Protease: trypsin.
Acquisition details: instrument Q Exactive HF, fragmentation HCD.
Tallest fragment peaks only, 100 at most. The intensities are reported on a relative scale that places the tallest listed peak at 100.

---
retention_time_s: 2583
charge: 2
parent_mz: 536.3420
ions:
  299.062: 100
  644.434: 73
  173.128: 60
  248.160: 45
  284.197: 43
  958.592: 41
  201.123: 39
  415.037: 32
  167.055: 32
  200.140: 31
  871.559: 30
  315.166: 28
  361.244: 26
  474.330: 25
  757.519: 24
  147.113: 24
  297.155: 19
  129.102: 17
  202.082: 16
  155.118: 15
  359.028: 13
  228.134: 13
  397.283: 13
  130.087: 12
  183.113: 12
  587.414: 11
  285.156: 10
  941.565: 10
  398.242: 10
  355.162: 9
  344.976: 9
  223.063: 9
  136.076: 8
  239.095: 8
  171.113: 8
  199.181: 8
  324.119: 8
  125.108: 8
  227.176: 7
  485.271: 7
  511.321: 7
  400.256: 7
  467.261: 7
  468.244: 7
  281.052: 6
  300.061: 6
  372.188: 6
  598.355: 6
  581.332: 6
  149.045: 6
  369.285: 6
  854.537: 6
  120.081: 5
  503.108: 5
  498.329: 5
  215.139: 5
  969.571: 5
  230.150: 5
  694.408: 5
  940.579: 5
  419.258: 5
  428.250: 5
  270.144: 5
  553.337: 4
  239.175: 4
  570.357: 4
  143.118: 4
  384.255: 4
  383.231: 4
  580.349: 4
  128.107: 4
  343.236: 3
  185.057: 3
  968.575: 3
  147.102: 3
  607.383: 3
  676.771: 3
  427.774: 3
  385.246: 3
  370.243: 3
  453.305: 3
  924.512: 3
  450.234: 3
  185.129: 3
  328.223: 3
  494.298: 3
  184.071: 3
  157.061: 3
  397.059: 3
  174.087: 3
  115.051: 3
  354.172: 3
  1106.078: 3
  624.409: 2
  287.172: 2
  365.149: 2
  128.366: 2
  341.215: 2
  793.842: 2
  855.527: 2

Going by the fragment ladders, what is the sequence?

The precursor, m/z 536.3420 with charge state 2+, has neutral mass 1070.669 Da.

The y ladder begins at 19.018 (water plus a proton) and is read from the C-terminus:
y1 147.113: +128.095 = K
y2 248.160: +101.047 = T
y3 361.244: +113.084 = L/I
y4 474.330: +113.086 = L/I
y5 587.414: +113.084 = L/I
y6 644.434: +57.020 = G
y7 757.519: +113.085 = L/I
y8 871.559: +114.040 = N
y9 958.592: +87.033 = S
Spacing between the final y ion and MH+: 113.08 = L/I

b fragments, read from the N-terminus, starting with one proton (1.007):
b2 201.123: +200.116 = a gap, perhaps L/I + S, or T + V
b3 315.166: +114.043 = N
b4 428.250: +113.084 = L/I
b5 485.271: +57.021 = G
b6 598.355: +113.084 = L/I

So the match is LSNLGILITK, and its mass works out to 1070.670 Da. The masses do not tell L from I, so that choice is not read from the ladders.

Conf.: near certain
Ions assigned: y1 +K = 147.11, y2 +T = 248.16, y3 +I = 361.24, y4 +L = 474.33, y5 +I = 587.41, y6 +G = 644.43, y7 +L = 757.52, y8 +N = 871.56, y9 +S = 958.59, b2 +LS = 201.12, b3 +N = 315.17, b4 +L = 428.25, b5 +G = 485.27, b6 +I = 598.36, y1-H2O = 129.10, y1-NH3 = 130.09, y2-H2O = 230.15, y3-H2O = 343.24, y8-NH3 = 854.54, y8-NH3++ = 427.77, y9-H2O = 940.58, y9-NH3 = 941.57, b2-H2O = 183.11, b3-H2O = 297.16, b5-H2O = 467.26, b5-NH3 = 468.24, b6-H2O = 580.35, b6-NH3 = 581.33, b7-NH3 = 694.41, a2 = 173.13, a3 = 287.17, a4 = 400.26, a6 = 570.36, int(LG-CO) = 143.12, int(LG) = 171.11, int(SN-CO) = 174.09, int(SN-H2O) = 184.07, int(IL-CO) = 199.18, int(NL-CO) = 200.14, int(SN) = 202.08, int(IT) = 215.14, int(IL) = 227.18, int(NL) = 228.13, int(LGI) = 284.20, int(NLG) = 285.16, int(LIT) = 328.22, int(SNLG) = 372.19, int(LGIL) = 397.28, int(NLGI) = 398.24